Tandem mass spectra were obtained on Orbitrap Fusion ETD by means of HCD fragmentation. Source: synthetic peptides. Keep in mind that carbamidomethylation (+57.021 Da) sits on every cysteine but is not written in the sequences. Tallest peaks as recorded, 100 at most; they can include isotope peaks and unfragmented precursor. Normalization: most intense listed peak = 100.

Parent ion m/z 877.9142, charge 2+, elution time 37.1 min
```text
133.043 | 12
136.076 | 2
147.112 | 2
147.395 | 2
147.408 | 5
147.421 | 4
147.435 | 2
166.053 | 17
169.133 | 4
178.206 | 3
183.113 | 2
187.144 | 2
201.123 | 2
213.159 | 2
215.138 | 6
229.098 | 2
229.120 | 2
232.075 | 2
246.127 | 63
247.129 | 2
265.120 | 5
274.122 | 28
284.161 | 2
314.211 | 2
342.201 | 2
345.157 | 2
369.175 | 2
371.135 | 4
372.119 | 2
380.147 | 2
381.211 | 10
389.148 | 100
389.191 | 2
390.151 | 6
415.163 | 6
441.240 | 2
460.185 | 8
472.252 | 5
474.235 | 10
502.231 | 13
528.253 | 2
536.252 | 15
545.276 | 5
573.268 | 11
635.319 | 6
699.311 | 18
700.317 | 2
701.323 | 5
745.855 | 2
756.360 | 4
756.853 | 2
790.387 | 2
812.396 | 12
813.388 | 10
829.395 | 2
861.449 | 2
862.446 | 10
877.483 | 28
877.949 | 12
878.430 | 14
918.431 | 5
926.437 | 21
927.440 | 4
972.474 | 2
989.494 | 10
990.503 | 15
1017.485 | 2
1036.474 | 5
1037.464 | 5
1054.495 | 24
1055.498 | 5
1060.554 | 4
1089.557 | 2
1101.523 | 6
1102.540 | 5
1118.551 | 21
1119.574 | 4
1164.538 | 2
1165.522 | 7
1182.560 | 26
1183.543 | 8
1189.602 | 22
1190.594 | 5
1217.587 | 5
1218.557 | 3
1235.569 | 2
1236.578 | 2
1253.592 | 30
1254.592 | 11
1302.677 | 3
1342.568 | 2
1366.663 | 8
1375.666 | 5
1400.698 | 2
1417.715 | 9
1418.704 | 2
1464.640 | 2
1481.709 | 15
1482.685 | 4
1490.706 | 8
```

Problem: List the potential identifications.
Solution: CLDLAQQNLYRDVM[Oxidation] (confident, 99%)

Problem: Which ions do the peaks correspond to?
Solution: a1 (133.043); Imm-Y (136.076); y1 (166.053); y2-CH4SO (201.123); internal-LD (229.120); a2 (246.127); a2 13C (247.129); y2 (265.120); b2 (274.122); internal-LDL (342.201); b3-H2O (371.135); y3 (380.147); b3 (389.148); b3 13C (390.151); internal-LAQQ (441.240); y4-CH4SO (472.252); a4 (474.235); b4 (502.231); y4 (536.252); a5 (545.276); b5 (573.268); y5-CH4SO (635.319); y5 (699.311); y5 13C (700.317); b6 (701.323); b12++ (745.855); y6 (812.396); y6 13C (813.388); b7 (829.395); y7-CH4SO (862.446); y7 (926.437); y7 13C (927.440); y8-CH4SO (990.503); y8-H2O (1036.474); y8-NH3 (1037.464); y8 (1054.495); y8 13C (1055.498); y9-CH4SO (1118.551); y9-H2O (1164.538); y9-NH3 (1165.522); y9 (1182.560); y10-CH4SO (1189.602); y10-CH4SO 13C (1190.594); y10-H2O (1235.569); y10-NH3 (1236.578); y10 (1253.592); y10 13C (1254.592); y11-CH4SO (1302.677); y11 (1366.663); b11 (1375.666); y12-CH4SO (1417.715); y12-CH4SO 13C (1418.704); y12 (1481.709); b12 (1490.706)

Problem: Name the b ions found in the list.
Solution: b2, b3, b4, b5, b6, b7, b11 and b12.

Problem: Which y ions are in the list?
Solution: y1, y2, y3, y4, y5, y6, y7, y8, y9, y10, y11 and y12.

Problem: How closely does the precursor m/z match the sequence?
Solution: The calculated value is m/z 877.9136, and the resulting error is +0.6 ppm.

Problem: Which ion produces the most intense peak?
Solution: m/z 389.148 is labelled b3, which refers to the first 3 residues (CLD), charge 1+.